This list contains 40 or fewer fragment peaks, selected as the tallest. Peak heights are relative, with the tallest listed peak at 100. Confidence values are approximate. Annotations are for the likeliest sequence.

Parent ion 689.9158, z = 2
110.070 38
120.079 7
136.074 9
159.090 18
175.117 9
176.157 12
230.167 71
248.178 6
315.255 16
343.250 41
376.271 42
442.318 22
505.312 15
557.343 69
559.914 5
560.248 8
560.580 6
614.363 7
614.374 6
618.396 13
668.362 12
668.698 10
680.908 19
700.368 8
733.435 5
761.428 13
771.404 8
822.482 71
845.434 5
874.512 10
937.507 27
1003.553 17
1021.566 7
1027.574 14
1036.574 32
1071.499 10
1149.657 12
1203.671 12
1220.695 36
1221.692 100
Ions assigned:
immonium F	120.079
tag ion	230.167
a(1)	315.255
b(1)	343.250
y(1)	376.271
b(2)	442.318
y(2)	505.312
b(3)	557.343
b(4)	614.363
y(3)	618.396
precursor-H2O(2+)	680.908
a(5)	733.435
b(5)	761.428
y(5)	822.482
b(6)	874.512
y(6)	937.507
b(7)	1003.553
y(7)	1036.574
Likeliest peptide: (+229.16)-LVDGFLEK(+229.16) - 99%
Molecular formula: C59[13C]8H109N11[15N]2O17 | Monoisotopic mass: 1377.8273 Da | Error: -7.5 ppm | Matched intensity: 59% | Protein match: Dynamin N-terminal domain-containing protein (NEMVEDRAFT_v1g246830, A7SQU9) | Order not fixed by the main ion series: none

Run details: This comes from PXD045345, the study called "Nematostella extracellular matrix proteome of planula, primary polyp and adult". The material is from Nematostella vectensis. Sample conditions: material: decellularized mesoglea (extracellular matrix). The protein sample was treated with trypsin for digestion. For these measurements the instrument was Q Exactive.